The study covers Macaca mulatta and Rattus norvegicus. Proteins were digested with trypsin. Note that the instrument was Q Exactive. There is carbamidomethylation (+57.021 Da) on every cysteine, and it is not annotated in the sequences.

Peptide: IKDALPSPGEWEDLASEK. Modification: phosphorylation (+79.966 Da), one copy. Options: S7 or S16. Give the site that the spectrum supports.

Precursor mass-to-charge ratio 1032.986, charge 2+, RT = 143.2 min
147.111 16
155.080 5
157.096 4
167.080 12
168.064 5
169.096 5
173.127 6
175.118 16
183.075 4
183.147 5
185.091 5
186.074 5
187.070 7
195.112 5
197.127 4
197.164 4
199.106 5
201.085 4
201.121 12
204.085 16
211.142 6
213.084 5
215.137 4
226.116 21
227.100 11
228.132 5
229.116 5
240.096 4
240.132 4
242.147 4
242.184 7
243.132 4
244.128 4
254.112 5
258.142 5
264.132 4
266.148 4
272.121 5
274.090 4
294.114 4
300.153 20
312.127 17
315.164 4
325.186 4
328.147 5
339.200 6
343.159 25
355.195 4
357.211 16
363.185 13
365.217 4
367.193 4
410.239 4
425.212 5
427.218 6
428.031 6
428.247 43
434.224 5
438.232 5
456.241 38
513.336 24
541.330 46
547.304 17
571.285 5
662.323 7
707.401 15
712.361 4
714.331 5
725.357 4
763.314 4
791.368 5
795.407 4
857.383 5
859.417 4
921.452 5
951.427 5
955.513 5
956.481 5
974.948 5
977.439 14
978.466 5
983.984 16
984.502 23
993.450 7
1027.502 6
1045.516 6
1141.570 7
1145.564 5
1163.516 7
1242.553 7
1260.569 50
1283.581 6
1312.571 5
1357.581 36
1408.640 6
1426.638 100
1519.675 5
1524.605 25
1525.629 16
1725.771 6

The site is S7: IKDALPS(ph)PGEWEDLASEK. S7 fits y5 at 547.304, y8 at 977.439 and y11 at 1260.569; the alternative, S16, fails to.

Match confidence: fairly confident
Fragment assignments:
- y1, 147.111
- y3, 363.185
- y4, 434.224
- y5, 547.304
- y6, 662.323
- y7, 791.368
- y8, 977.439
- y10, 1163.516
- y11, 1260.569
- y13, 1524.605
- b2, 242.184
- b3, 357.211
- b4, 428.247
- b5, 541.330
- y2-H2O, 258.142
- y11-H2O, 1242.553
- y13-H3PO4, 1426.638
- y16-H3PO4, 1725.771
- b3-H2O, 339.200
- b4-H2O, 410.239
- b7-H3PO4, 707.401
- a5, 513.336
- precursor-H3PO4(2+), 983.984
- internal PG, 155.080
- internal LP-CO, 183.147
- internal DA, 187.070
- internal DL-CO, 201.121
- internal LP, 211.142
- internal DL, 229.116
- internal KD, 244.128
- internal DAL, 300.153
- internal KDA, 315.164